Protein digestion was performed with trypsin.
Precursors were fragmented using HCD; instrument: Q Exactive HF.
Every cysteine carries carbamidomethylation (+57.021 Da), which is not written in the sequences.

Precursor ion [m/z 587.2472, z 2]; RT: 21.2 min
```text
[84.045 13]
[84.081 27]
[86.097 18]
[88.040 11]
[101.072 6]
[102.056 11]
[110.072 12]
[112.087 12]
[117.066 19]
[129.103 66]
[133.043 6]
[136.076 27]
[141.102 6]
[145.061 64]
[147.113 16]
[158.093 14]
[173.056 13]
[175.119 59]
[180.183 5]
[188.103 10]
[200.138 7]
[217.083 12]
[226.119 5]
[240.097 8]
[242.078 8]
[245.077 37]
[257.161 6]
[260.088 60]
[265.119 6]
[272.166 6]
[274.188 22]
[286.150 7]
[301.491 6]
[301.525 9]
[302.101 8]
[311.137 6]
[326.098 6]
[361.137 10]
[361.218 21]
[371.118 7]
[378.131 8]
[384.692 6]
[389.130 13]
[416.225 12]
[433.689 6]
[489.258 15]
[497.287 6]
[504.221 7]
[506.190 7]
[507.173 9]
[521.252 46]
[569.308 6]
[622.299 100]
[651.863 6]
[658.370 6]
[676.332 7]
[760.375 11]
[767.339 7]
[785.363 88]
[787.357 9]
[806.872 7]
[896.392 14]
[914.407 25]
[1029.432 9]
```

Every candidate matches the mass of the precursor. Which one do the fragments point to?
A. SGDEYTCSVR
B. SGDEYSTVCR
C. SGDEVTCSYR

A fits best. Count the b and y ions that match: 11 for A, 8 for B and 7 for C.

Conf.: confident
Identified fragments: 84.045 imm E-18, 88.040 imm D, 102.056 imm E, 112.087 imm R-17, 117.066 a2, 133.043 imm C(cam), 136.076 imm Y, 145.061 b2, 158.093 y1-17, 173.056 int(GD), 175.119 y1, 217.083 int(DE-28), 242.078 b3-18, 245.077 int(DE), 257.161 y2-17, 260.088 b3, 265.119 int(YT), 274.188 y2, 302.101 int(GDE), 361.137 a4, 361.218 y3, 371.118 b4-18, 389.130 b4, 504.221 y4-17, 521.252 y4, 622.299 y5, 785.363 y6, 896.392 y7-18, 914.407 y7, 1029.432 y8